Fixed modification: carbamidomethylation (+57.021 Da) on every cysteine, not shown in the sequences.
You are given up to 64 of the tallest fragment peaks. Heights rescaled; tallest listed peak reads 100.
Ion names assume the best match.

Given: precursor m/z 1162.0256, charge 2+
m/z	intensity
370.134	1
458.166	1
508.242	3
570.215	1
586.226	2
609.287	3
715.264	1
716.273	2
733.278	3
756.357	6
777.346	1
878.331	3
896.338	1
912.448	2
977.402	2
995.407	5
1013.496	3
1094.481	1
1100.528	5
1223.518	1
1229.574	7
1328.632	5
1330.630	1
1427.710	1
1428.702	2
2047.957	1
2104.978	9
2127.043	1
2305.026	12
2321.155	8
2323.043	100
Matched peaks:
ion	m/z
b(4)-18	458.166
y(4)	508.242
b(6)-18	586.226
y(5)	609.287
b(7)-18	715.264
b(7)	733.278
y(6)	756.357
b(8)-18	878.331
b(8)	896.338
y(8)	912.448
b(9)-18	977.402
b(9)	995.407
y(9)	1013.496
b(10)	1094.481
y(10)	1100.528
b(11)	1223.518
y(11)	1229.574
y(12)	1328.632
y(13)	1427.710
y(13) iso1	1428.702
y(19)	2047.957
y(20)	2104.978
p	2323.043
Leading candidate: W[Dioxidation]GEAGAEYVVESTGVFTTMEK
Confidence: probable
Runners-up: nothing close
Modifications: dioxidation on W1
Molecular formula: C102H151N23O37S
Calculated monoisotopic mass: 2322.0362 Da
Explained intensity: 85%
Bonds covered: 12 of 20
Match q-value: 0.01

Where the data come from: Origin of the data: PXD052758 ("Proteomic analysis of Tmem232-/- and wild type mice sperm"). The sample derives from Mus musculus. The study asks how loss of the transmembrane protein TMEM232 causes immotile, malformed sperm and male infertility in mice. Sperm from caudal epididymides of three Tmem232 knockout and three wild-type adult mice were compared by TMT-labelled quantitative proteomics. Protein cleavage by trypsin. Spectrometer: timsTOF Pro. Note that fragments of known charge are reported as if singly charged.